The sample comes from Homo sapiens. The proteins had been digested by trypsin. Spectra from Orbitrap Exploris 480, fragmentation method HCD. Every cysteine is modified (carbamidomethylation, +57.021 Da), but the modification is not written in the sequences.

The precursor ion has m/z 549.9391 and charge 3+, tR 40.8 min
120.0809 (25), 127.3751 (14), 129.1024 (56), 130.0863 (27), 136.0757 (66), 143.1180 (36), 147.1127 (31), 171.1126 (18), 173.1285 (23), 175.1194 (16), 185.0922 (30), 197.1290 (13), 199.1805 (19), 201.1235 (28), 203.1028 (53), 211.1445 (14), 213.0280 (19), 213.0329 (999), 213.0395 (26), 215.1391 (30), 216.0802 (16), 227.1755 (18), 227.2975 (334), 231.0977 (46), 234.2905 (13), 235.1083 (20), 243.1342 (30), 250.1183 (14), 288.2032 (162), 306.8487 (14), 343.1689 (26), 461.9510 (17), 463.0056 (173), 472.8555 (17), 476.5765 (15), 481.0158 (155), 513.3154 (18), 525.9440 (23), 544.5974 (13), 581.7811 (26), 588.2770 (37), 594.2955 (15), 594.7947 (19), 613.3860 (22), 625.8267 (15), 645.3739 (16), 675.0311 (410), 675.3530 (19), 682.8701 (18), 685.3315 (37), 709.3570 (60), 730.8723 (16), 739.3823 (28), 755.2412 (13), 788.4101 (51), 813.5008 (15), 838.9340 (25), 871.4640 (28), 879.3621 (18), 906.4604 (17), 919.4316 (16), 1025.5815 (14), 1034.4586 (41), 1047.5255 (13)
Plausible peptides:
  TEAAIKN(deam)FSPYYSR | 85%
Mods: deamidation on N7
Chemical formula: C75H110N18O24
Precursor error: +0.9 ppm
Intensity explained: 12%
Bonds covered: 7 of 13
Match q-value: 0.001
Protein match: Protein Niban 1 (NIBAN1, Q9BZQ8)
Species: Homo sapiens
Precursor neutral mass: 1646.795 Da
Residues the ladder does not order: T1-E2, A3-I5, F8-S9, Y11-S13
Fragment annotation:
120.0809 25 immonium F
127.3751 14 none
129.1024 56 none
130.0863 27 none
136.0757 66 immonium Y
143.1180 36 none
147.1127 31 none
171.1126 18 none
173.1285 23 none
175.1194 16 y1
185.0922 30 none
197.1290 13 none
199.1805 19 none
201.1235 28 none
203.1028 53 a2
211.1445 14 none
213.0280 19 none
213.0329 999 none
213.0395 26 none
215.1391 30 none
216.0802 16 none
227.1755 18 none
227.2975 334 none
231.0977 46 b2
234.2905 13 none
235.1083 20 none
243.1342 30 none
250.1183 14 none
288.2032 162 none
306.8487 14 none
343.1689 26 y5++
461.9510 17 none
463.0056 173 none
472.8555 17 none
476.5765 15 none
481.0158 155 none
513.3154 18 none
525.9440 23 none
544.5974 13 none
581.7811 26 y9++
588.2770 37 y4
594.2955 15 none
594.7947 19 none
613.3860 22 none
625.8267 15 none
645.3739 16 none
675.0311 410 none
675.3530 19 none
682.8701 18 none
685.3315 37 y5
709.3570 60 y12++
730.8723 16 none
739.3823 28 none
755.2412 13 none
788.4101 51 none
813.5008 15 none
838.9340 25 none
871.4640 28 none
879.3621 18 none
906.4604 17 none
919.4316 16 y7
1025.5815 14 none
1034.4586 41 y8
1047.5255 13 none